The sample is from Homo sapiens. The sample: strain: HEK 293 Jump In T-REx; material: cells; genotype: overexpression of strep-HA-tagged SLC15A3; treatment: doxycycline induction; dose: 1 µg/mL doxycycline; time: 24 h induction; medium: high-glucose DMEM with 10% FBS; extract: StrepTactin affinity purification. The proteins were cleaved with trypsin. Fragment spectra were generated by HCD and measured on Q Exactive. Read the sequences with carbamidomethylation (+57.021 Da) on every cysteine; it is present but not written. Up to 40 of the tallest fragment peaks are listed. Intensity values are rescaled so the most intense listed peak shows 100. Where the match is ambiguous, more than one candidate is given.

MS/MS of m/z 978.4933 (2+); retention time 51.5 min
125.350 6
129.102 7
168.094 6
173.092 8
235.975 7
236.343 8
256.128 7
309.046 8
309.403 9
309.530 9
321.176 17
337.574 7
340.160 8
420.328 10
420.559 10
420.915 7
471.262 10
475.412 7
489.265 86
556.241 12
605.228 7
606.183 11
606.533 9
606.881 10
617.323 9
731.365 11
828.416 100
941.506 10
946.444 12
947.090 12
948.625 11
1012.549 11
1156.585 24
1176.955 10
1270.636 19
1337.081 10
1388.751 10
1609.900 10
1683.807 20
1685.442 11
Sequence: TATQNGLNGSALPNGAPASSK
Match confidence: high, 99%
PTMs: none | Chemical formula: C80H134N26O31 | Error: +0.6 ppm | Intensity explained: 59% | Cleavages seen: 10 of 20 | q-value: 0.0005 | Source protein: Adenylate cyclase type 3 (ADCY3, O60266) | Protein positions: 502-522 | Observed mass: 1954.972 Da | Residues the ladder does not order: T1-A2, T3-L7, G9-S10, G15-A16, P17-A18, S19-K21
Fragment annotation: y9+ 828.416; y5+ 489.265; y13+ 1156.585; y14+ 1270.636; y3+ 321.176; b6-NH3+ 556.241; y11+ 1012.549; y8+ 731.365; y10+ 941.506; y10++ 471.262; y7+ 617.323; b2+ 173.092; PNGA internal 340.160; b3-H2O+ 256.128; y1-H2O+ 129.102